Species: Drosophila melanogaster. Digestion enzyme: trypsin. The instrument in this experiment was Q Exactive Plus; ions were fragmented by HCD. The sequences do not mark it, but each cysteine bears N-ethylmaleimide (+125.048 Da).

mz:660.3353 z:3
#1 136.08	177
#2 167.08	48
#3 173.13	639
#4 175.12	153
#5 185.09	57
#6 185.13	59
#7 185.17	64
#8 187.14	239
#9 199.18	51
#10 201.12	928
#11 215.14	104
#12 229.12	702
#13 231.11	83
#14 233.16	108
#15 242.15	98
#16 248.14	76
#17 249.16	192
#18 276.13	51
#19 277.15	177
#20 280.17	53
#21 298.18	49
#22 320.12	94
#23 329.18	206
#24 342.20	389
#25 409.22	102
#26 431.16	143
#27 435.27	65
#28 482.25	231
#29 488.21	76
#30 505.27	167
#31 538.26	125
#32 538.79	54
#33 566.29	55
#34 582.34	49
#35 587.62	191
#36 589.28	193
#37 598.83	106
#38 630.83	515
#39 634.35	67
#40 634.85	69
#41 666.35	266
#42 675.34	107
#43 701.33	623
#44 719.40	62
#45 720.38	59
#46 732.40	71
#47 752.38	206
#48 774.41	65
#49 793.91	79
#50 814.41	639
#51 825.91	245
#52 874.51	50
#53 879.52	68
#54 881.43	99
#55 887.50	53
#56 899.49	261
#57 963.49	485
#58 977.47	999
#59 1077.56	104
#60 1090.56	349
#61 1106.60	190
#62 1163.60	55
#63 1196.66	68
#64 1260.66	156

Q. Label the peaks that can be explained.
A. y(1) +R 175.12, y(3) +FL 435.27, y(4) +F 582.34, y(5) +H 719.40, y(7) +PM[+15.9949] 963.49, y(7)++ 482.25, y(8)++ +L 538.79, y(9) +S 1163.60, y(10) +P 1260.66, y(10)++ 630.83, y(11)++ +A 666.35, y(13)++ +GD 752.38, y(14)++ +F 825.91, b(2) +SL 201.12, b(3) +Q 329.18, y(7)-CH4SO 899.49, y(10)-CH4SO 1196.66, y(10)-CH4SO++ 598.83, y(11)-CH4SO++ 634.35, y(13)-CH4SO++ 720.38, y(14)-CH4SO++ 793.91, y(15)-NH3++ 881.43, b(7)-H2O 701.33, a(2) 173.13, internal-PS-H2O 167.08, internal-PS 185.09, internal-LQ 242.15, internal-QF-CO 248.14, internal-QF 276.13, internal-PSL-H2O 280.17, internal-PSL 298.18, internal-FGD 320.12, y(11)-CH4SO++ iso1 634.85

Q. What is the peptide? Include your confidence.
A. SLQFGDAPSLPM[+15.9949]HFFLR
ID confidence: 99%

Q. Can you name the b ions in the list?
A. b2 and b3.

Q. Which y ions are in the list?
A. y1, y3, y4, y5, y7, y8, y9, y10, y11, y13 and y14.